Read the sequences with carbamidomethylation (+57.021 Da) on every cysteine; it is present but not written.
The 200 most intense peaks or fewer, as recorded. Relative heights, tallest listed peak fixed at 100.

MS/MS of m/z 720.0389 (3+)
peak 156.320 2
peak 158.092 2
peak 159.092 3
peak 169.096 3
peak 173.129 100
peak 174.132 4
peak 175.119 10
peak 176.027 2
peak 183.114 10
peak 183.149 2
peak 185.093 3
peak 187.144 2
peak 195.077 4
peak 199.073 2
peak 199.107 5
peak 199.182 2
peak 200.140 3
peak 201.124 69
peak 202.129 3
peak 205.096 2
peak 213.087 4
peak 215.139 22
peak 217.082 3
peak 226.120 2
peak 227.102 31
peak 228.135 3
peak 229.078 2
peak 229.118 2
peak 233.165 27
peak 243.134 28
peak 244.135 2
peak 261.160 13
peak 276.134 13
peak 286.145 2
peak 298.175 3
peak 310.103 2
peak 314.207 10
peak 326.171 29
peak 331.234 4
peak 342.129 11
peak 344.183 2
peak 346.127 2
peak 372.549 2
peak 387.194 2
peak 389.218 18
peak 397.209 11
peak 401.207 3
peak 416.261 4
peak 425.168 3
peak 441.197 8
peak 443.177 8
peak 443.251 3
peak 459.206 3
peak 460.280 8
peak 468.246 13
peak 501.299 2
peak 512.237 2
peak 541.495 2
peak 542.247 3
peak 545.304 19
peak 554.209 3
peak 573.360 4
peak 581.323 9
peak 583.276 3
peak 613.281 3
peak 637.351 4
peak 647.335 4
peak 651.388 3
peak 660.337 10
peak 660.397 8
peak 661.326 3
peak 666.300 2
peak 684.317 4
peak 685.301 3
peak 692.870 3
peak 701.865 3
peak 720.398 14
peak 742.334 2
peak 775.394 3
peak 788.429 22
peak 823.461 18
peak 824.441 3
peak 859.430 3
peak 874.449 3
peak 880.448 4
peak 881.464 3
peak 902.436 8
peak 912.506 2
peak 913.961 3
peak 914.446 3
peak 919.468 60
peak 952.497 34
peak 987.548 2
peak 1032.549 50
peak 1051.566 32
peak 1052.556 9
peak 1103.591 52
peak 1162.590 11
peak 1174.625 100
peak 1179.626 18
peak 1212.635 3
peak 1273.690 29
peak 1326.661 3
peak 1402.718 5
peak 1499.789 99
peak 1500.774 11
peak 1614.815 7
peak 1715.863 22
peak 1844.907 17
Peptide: SLIETDPEVAAIMKDEIQR
Est. probability: 99%
Other possibilities: none in contention
PTMs: none
Calculated mass: 2157.0987 Da
Cleavages seen: 16 of 18
Organism: Verticillium dahliae
Order not fixed by the main ion series: S1-L2, I17-Q18
Fragment ions: 158.092 [y1-NH3], 173.129 [a2], 174.132 [a2 isotope], 175.119 [y1], 183.114 [b2-H2O], 185.093 [int. DP-CO], 199.073 [int. TD-H2O], 199.107 [int. PE-CO], 201.124 [b2], 202.129 [b2 isotope], 213.087 [int. DP], 215.139 [int. IE-CO], 217.082 [int. TD], 227.102 [int. PE], 229.118 [int. EV], 243.134 [int. IE], 244.135 [int. IE isotope], 314.207 [b3], 326.171 [int. PEV], 342.129 [int. DPE], 344.183 [int. IET], 346.127 [int. ETD], 397.209 [int. PEVA], 416.261 [y3], 441.197 [int. DPEV], 443.177 [int. ETDP], 443.251 [b4], 459.206 [int. IETD], 468.246 [int. PEVAA], 545.304 [y4], 637.351 [y11^2], 660.337 [y5], 692.870 [y12-H2O^2], 701.865 [y12^2], 788.429 [y6], 902.436 [y7-NH3], 914.446 [y16-NH3^2], 919.468 [y7], 1032.549 [y8], 1103.591 [y9], 1174.625 [y10], 1273.690 [y11], 1499.789 [y13], 1614.815 [y14], 1715.863 [y15], 1844.907 [y16]

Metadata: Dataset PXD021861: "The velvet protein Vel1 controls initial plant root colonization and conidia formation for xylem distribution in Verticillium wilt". The sample was taken from Verticillium dahliae JR2. Recorded for this sample: strain: JR2; material: mycelium; medium: potato dextrose medium; time: 72 h growth; extract: GFP-Trap affinity pull-down. Proteins were digested with trypsin. The measurements were made on Q Exactive HF. Fragment peaks have been charge-reduced to 1+ wherever their charge could be determined.